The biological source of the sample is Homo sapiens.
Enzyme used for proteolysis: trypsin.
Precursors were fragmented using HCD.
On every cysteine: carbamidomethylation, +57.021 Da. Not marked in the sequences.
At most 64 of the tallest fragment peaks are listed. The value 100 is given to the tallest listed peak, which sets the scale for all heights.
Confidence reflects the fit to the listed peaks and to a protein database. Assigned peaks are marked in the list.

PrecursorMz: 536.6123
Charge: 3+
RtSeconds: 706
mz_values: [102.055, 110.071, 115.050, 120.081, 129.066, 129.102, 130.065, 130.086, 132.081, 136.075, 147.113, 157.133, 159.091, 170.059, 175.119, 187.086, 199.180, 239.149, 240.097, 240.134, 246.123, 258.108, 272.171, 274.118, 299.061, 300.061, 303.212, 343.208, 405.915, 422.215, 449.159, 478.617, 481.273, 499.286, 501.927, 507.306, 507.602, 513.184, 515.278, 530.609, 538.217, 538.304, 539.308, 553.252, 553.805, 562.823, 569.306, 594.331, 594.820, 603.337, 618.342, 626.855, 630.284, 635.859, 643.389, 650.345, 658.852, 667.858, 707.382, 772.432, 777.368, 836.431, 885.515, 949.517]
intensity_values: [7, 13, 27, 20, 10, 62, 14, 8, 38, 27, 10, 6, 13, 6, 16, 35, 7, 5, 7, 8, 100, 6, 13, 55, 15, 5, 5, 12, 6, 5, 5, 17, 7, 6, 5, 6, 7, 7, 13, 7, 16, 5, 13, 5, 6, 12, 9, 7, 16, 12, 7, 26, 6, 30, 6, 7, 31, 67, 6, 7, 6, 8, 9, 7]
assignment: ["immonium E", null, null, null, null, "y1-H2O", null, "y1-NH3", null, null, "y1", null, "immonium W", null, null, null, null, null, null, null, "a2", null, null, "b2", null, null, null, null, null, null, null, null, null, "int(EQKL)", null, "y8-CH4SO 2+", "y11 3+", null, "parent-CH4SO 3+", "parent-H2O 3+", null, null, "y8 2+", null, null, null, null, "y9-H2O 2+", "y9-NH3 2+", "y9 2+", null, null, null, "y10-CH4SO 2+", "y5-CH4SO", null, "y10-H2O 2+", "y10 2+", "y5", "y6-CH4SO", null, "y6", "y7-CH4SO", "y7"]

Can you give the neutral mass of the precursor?
1606.815 Da, found by subtracting 1.00728 from the m/z and multiplying the difference by 3.

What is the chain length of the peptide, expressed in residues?
Residues: 12.

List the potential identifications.
  SWEQKLEEM(ox)RKK (prob. 0.99)